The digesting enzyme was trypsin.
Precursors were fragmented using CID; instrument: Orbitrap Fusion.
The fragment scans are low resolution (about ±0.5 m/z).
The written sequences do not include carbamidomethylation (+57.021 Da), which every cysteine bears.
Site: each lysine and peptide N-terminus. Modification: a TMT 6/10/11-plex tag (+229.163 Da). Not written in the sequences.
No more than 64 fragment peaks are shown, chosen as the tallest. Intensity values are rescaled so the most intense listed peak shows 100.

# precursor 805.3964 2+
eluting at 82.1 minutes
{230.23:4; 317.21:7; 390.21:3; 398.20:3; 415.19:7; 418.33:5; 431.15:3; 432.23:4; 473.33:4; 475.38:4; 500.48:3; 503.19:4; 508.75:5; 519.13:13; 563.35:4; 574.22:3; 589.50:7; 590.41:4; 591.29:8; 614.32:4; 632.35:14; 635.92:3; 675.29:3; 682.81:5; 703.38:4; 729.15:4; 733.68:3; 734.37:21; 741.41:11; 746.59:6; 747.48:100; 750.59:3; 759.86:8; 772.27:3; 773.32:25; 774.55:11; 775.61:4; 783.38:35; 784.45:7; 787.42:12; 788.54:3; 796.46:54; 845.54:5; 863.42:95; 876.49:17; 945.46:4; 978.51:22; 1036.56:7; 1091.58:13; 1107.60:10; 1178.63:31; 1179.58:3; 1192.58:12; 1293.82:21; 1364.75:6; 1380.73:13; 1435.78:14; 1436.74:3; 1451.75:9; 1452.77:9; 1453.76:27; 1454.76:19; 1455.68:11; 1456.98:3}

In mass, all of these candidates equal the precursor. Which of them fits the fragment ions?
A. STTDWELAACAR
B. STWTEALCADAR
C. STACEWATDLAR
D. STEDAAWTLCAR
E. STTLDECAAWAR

(E)

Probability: 0.99
Labelled peaks: 747.48 -> b5+; 863.42 -> y7+; 796.46 -> precursor-H2O++; 1178.63 -> b9+; 978.51 -> y8+; 734.37 -> y6+; 1293.82 -> y11+; 876.49 -> b6+; 632.35 -> b4+; 1435.78 -> b11+; 1091.58 -> y9+; 1192.58 -> y10+; 1107.60 -> b8+; 317.21 -> b1+; 1036.56 -> b7+; 415.19 -> y3-NH3+; 1364.75 -> b10+; 418.33 -> b2+; 845.54 -> y7-H2O+; 614.32 -> b4-H2O+; 1179.58 -> b9+ iso1; 1436.74 -> b11+ iso1